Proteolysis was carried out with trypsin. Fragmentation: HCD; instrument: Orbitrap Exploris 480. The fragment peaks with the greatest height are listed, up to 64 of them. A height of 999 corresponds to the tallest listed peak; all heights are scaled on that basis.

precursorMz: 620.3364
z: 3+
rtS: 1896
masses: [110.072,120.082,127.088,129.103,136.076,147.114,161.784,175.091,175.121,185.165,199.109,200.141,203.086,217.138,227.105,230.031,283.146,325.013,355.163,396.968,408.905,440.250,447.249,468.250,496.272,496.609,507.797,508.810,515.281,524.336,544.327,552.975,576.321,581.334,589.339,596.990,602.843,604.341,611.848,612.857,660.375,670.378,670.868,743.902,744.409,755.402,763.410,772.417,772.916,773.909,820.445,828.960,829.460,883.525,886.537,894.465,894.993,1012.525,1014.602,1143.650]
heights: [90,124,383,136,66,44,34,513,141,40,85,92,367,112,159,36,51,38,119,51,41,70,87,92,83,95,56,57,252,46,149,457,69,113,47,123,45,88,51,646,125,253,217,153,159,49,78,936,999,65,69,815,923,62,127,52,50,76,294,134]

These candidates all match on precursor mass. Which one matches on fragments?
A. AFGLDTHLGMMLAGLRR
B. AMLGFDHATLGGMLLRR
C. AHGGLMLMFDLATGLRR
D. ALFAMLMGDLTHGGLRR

Candidate B. The matched b and y ions number 2 for A, 9 for B, 2 for C and 2 for D.

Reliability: confident
Interpreted peaks:
110.07,imm(H)
120.08,imm(F)
175.09,a2
175.12,y1
203.09,b2
508.81,y9++
515.28,y14+++
544.33,y10++
552.98,y15+++
604.34,y11-NH3++
612.86,y11++
670.38,y12++
743.90,y13++
744.41,y13++ isotope
763.41,y14-H2O++
772.42,y14++
772.92,y14++ isotope
820.45,y15-NH3++
828.96,y15++
829.46,y15++ isotope